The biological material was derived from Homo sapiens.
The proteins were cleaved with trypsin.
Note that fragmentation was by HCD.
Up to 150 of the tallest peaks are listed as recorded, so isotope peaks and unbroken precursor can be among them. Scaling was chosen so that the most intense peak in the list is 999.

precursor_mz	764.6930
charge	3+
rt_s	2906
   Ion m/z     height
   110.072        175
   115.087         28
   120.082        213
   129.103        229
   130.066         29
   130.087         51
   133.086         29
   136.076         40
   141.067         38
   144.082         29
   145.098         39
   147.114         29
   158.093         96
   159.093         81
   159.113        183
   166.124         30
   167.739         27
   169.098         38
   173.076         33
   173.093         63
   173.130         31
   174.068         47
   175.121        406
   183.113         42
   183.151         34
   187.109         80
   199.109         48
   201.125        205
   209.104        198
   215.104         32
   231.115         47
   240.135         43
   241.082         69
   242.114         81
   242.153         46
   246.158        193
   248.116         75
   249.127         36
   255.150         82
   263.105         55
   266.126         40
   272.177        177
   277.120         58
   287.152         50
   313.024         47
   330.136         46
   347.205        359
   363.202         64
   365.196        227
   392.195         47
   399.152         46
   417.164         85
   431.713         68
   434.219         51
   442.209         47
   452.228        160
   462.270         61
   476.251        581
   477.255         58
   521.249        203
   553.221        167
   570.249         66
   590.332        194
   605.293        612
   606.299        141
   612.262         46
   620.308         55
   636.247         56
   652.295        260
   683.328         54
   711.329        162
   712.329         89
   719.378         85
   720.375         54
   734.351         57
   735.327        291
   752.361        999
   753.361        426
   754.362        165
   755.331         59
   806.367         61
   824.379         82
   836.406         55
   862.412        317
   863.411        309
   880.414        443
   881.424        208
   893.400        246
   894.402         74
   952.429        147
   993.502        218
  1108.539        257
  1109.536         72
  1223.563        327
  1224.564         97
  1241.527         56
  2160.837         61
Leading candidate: HAGVSC(cam)VTASVDDIQFEETAR [0.99]
Modified residues: carbamidomethylation on C6
Precursor mass error: +3.6 ppm
Source protein: Acetyl-coenzyme A thioesterase (ACOT12, Q8WYK0)
Position in protein: 46-66
Protein's organism: Homo sapiens
Neutral mass: 2291.057 Da
Residues the ladder does not order: H1-A2, T8-A9, S10-V11
Assignments: [(175.121, "y1"), (246.158, "y2"), (347.205, "y3"), (476.251, "y4"), (605.293, "y5"), (752.361, "y6"), (880.414, "y7"), (993.502, "y8"), (1108.539, "y9"), (1223.563, "y10"), (209.104, "b2"), (266.126, "b3"), (365.196, "b4"), (452.228, "b5"), (612.262, "b6"), (711.329, "b7"), (442.209, "b9++"), (158.093, "y1-NH3"), (734.351, "y6-H2O"), (735.327, "y6-NH3"), (862.412, "y7-H2O"), (431.713, "y7-H2O++"), (248.116, "b3-H2O"), (434.219, "b5-H2O"), (952.429, "b10-H2O"), (145.098, "int. TA-CO"), (159.113, "int. VS-CO"), (169.098, "int. VS-H2O"), (173.093, "int. TA"), (173.130, "int. VT-CO"), (183.113, "int. VT-H2O"), (187.109, "int. VS"), (201.125, "int. VT"), (215.104, "int. VD"), (242.153, "int. IQ"), (249.127, "int. FE-CO"), (277.120, "int. FE"), (417.164, "int. SVDD"), (110.072, "immonium H"), (120.082, "immonium F"), (477.255, "y4 iso1"), (606.299, "y5 iso1"), (712.329, "b7 iso1"), (753.361, "y6 iso1"), (754.362, "y6 iso2"), (863.411, "y7-H2O iso1"), (881.424, "y7 iso1"), (1109.536, "y9 iso1"), (1224.564, "y10 iso1")]